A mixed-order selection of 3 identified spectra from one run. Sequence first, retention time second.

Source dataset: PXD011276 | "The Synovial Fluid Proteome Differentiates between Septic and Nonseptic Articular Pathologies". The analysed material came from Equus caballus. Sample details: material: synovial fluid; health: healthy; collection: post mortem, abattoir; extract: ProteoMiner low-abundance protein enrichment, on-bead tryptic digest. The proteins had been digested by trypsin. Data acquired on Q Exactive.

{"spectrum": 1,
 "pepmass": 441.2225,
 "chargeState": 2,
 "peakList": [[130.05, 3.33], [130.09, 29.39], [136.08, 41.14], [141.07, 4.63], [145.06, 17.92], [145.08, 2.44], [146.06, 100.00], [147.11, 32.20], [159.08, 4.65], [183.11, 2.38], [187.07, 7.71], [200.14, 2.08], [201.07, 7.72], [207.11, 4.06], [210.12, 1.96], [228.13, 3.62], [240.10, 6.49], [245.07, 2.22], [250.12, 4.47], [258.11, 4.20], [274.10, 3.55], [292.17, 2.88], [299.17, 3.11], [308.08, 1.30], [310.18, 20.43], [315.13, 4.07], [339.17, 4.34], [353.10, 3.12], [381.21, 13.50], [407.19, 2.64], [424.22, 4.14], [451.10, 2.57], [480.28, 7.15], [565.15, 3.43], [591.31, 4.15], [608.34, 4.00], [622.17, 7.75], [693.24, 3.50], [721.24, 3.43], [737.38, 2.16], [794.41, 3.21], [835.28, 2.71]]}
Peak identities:
| m/z | ion |
|---|---|
| 147.11 | y1 |
| 310.18 | y2 |
| 381.21 | y3 |
| 480.28 | y4 |
| 608.34 | y5 |
| 737.38 | y6 |
| 794.41 | y7 |
| 145.06 | b2 |
| 274.10 | b3 |
| 130.09 | y1-NH3 |
| 292.17 | y2-H2O |
| 591.31 | y5-NH3 |
| 159.08 | GE-CO internal |
| 187.07 | GE internal |
| 200.14 | QV-CO internal |
| 228.13 | QV internal |
| 240.10 | EQ-H2O internal |
| 258.11 | EQ internal |
| 299.17 | QVA internal |
| 315.13 | GEQ internal |
| 136.08 | imm. Y |
Peptide candidates: {"SGEQVAYK": "firm"}
RT (min): 16.8

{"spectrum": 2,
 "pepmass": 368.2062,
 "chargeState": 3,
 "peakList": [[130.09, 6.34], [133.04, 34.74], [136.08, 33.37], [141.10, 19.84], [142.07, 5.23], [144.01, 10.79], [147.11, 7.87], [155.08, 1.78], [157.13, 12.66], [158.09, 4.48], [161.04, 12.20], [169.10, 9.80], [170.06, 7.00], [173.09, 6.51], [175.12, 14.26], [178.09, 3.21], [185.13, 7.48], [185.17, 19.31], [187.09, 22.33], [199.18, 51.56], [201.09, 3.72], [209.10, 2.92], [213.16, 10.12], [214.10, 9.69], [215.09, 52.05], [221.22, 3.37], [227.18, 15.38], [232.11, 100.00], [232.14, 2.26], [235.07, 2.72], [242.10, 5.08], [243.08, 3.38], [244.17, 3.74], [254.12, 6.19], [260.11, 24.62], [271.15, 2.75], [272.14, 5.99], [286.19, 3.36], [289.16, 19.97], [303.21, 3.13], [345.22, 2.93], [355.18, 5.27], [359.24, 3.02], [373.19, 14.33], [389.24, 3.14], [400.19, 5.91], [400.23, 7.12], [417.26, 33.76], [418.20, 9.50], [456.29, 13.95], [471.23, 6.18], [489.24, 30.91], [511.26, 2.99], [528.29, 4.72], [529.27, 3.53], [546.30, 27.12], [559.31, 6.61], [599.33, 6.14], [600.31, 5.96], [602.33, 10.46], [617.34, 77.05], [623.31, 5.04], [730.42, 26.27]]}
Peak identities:
| m/z | ion |
|---|---|
| 147.11 | y1 |
| 303.21 | y2 |
| 417.26 | y3 |
| 546.30 | y4 |
| 617.34 | y5 |
| 730.42 | y6 |
| 260.11 | b2 |
| 373.19 | b3 |
| 130.09 | y1-NH3 |
| 286.19 | y2-NH3 |
| 400.23 | y3-NH3 |
| 528.29 | y4-H2O |
| 529.27 | y4-NH3 |
| 599.33 | y5-H2O |
| 600.31 | y5-NH3 |
| 242.10 | b2-H2O |
| 355.18 | b3-H2O |
| 133.04 | a1 |
| 232.11 | a2 |
| 157.13 | LA-CO internal |
| 173.09 | AE-CO internal |
| 185.13 | LA internal |
| 185.17 | VL-CO internal |
| 199.18 | LL-CO internal |
| 201.09 | AE internal |
| 213.16 | VL internal |
| 227.18 | LL internal |
| 271.15 | NR internal |
| 400.19 | ENR internal |
| 471.23 | AENR internal |
Peptide candidates: {"C[+57.0215]VLLAENRK": "firm"}
RT (min): 20.7

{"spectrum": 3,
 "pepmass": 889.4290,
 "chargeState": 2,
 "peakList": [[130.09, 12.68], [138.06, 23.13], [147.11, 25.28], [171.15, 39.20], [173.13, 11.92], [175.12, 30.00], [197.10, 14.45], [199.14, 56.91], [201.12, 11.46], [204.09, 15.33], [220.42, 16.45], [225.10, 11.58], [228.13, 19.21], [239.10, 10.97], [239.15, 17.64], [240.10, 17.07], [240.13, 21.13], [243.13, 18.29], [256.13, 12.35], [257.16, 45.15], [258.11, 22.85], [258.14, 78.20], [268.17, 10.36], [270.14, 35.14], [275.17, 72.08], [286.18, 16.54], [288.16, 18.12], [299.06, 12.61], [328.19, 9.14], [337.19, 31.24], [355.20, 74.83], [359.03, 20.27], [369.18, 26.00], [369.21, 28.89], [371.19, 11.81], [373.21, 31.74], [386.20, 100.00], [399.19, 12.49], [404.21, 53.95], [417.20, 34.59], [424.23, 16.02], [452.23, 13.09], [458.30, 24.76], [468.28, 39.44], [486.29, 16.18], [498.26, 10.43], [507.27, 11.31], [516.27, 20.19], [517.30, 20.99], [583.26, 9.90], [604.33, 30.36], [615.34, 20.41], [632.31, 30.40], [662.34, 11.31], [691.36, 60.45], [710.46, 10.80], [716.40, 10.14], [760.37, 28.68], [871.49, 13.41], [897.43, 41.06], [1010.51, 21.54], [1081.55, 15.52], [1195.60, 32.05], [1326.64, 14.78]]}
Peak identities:
| m/z | ion |
|---|---|
| 175.12 | y1 |
| 632.31 | y6 |
| 760.37 | y7 |
| 897.43 | y8 |
| 1010.51 | y9 |
| 1081.55 | y10 |
| 1195.60 | y11 |
| 1326.64 | y12 |
| 228.13 | b2 |
| 452.23 | b4 |
| 583.26 | b5 |
| 424.23 | a4 |
Peptide candidates: {"LNSHMNALHQGSQANR": "firm"}
RT (min): 17.6